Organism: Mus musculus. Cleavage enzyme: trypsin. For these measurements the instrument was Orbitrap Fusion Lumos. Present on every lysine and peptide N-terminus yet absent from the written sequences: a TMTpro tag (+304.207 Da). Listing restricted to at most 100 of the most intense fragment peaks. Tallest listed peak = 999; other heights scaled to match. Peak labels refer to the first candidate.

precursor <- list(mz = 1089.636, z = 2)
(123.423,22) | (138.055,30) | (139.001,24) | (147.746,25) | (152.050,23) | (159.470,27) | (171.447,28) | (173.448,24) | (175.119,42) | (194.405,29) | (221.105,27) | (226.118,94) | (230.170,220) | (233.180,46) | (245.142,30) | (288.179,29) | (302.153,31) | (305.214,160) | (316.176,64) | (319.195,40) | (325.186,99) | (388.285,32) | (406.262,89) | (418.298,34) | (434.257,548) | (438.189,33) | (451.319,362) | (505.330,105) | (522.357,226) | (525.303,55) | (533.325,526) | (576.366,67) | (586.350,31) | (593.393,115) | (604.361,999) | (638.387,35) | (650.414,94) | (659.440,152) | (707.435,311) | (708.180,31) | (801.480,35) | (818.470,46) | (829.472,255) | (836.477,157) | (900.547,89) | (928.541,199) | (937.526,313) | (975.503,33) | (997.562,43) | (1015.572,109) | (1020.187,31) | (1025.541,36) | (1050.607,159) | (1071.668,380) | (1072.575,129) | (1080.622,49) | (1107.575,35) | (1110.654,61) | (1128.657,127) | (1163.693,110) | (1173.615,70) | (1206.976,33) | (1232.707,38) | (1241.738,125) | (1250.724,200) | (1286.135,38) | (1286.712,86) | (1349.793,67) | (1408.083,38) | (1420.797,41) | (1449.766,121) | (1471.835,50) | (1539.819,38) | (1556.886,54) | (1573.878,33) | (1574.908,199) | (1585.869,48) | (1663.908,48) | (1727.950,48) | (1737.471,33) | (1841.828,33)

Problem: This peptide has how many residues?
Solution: The peptide has 16 residues.

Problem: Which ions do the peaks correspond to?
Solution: 451.319 (y1 +K), 522.357 (y2 +A), 593.393 (y3 +A), 650.414 (y4 +G), 707.435 (y5 +G), 836.477 (y6 +E), 937.526 (y7 +T), 1050.607 (y8 +L), 1163.693 (y9 +L), 1250.724 (y10 +S), 1349.793 (y11 +V), 1574.908 (y13 +PQ), 434.257 (b1 +E), 533.325 (b2 +V), 604.361 (b3 +A), 829.472 (b5 +PQ), 928.541 (b6 +V), 1015.572 (b7 +S), 1128.657 (b8 +L), 1241.738 (b9 +L), 1471.835 (b11 +TE), 1585.869 (b13 +GG), 1727.950 (b15 +AA), 818.470 (y6-H2O), 1232.707 (y10-H2O), 1556.886 (y13-H2O), 586.350 (b3-H2O), 997.562 (b7-H2O), 1110.654 (b8-H2O), 406.262 (a1), 505.330 (a2), 576.366 (a3), 801.480 (a5), 900.547 (a6), 1080.622 (parent-H2O^2), 226.118 (int. PQ), 325.186 (int. PQV), 525.303 (int. PQVSL), 638.387 (int. PQVSLL), 305.214 (intact tag)

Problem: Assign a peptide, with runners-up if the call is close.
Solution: EVAPQVSLLTEGGAAK
Conf.: 99%

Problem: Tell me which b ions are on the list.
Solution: b1, b2, b3, b5, b6, b7, b8, b9, b11, b13 and b15.

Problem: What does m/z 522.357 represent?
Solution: m/z 522.357, ion y2, the last 2 residues (AK), charge 1+.

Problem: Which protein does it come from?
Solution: A-kinase anchor protein 13 (Akap13, E9Q394), residues 983 to 998.